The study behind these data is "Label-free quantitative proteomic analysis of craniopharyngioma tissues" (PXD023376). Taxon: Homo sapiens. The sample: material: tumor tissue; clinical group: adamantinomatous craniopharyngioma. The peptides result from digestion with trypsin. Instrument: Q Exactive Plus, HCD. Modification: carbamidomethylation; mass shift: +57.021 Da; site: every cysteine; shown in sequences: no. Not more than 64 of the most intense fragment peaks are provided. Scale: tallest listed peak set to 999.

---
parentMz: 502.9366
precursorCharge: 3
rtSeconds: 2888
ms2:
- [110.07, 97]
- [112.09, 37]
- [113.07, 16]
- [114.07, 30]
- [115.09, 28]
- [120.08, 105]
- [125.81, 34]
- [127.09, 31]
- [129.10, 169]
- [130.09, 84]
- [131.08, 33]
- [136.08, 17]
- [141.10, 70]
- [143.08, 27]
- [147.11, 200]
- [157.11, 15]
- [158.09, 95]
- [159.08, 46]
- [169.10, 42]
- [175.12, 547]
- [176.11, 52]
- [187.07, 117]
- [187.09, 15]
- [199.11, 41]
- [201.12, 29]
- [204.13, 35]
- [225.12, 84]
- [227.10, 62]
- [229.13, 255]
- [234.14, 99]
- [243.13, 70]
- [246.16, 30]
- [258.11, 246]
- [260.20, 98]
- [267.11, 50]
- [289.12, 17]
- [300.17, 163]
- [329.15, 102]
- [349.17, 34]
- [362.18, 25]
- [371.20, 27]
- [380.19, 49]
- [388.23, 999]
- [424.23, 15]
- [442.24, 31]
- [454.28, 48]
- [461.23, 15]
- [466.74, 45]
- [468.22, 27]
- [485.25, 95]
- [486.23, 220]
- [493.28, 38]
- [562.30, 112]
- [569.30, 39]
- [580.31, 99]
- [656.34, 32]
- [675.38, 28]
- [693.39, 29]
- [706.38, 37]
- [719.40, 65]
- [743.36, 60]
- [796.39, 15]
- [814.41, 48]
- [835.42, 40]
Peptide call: HELLSLASSN(+0.98)HLGK (prob. 0.98)
Molecular formula: C65H107N19O22; Calculated mass: 1505.7838 Da; Precursor error: +2.8 ppm; Matched intensity: 23%; Backbone bonds with an ion: 11 of 13; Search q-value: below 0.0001; Protein match: Eukaryotic translation initiation factor 3 subunit H (EIF3H, O15372); Neutral mass: 1505.788 Da; Residues whose order the peaks leave open: H1-E2, H11-L12
What each peak is:
- y1, 147.11
- y2, 204.13
- y4, 454.28
- y5, 569.30
- y6, 656.34
- y7, 743.36
- y8, 814.41
- b2, 267.11
- b3, 380.19
- b4, 493.28
- b5, 580.31
- b6, 693.39
- y1-H2O, 129.10
- y1-NH3, 130.09
- y8-H2O, 796.39
- b3-H2O, 362.18
- b5-H2O, 562.30
- b6-H2O, 675.38
- H immonium, 110.07